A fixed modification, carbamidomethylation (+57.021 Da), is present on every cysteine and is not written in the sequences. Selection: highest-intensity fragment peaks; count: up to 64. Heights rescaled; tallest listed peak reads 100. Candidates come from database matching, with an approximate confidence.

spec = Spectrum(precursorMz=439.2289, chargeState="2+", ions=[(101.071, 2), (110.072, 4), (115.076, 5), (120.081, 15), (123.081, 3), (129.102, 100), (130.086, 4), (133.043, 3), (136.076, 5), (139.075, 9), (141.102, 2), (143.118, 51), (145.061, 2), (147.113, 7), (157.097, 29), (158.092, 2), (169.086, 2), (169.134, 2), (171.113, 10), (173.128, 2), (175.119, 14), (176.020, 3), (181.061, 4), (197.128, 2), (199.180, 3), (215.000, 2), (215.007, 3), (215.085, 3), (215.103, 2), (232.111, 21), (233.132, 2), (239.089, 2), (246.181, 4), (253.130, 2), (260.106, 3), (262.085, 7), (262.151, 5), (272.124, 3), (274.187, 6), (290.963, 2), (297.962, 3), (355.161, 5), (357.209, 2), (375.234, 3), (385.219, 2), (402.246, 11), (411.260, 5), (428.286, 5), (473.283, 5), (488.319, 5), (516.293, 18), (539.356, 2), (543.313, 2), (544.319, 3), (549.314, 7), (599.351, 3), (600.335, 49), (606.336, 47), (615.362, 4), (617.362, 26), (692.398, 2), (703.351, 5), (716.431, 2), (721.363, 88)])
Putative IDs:
1. GVDGFQVR (confident)
PTMs: none
Elemental formula: C38H60N12O12
From protein: Amino acid transporter heavy chain SLC3A2 (SLC3A2, P08195)
Protein positions: 341-348
Species: Homo sapiens
Measured neutral mass: 876.443 Da
Termini: one end was not made by the enzyme
Residues whose order the peaks leave open: G1-V2
Peaks accounted for: 101.071 immonium Q | 120.081 immonium F | 129.102 a2 | 157.097 b2 | 158.092 y1-NH3 | 175.119 y1 | 215.103 int VD | 272.124 b3 | 274.187 y2 | 385.219 y3-NH3 | 402.246 y3 | 549.314 y4 | 606.336 y5 | 721.363 y6

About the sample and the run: Derived from Homo sapiens. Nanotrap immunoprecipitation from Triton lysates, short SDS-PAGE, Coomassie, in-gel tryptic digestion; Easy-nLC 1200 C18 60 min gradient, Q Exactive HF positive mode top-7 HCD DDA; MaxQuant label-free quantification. Recorded for this sample: strain: U2OS; material: cell lysate pull-down (bound fraction); extract: nanotrap immunoprecipitation. Digestion was done with trypsin. MS instrument: Q Exactive HF. Where isotope peaks gave a fragment's charge, it was converted to its singly charged m/z.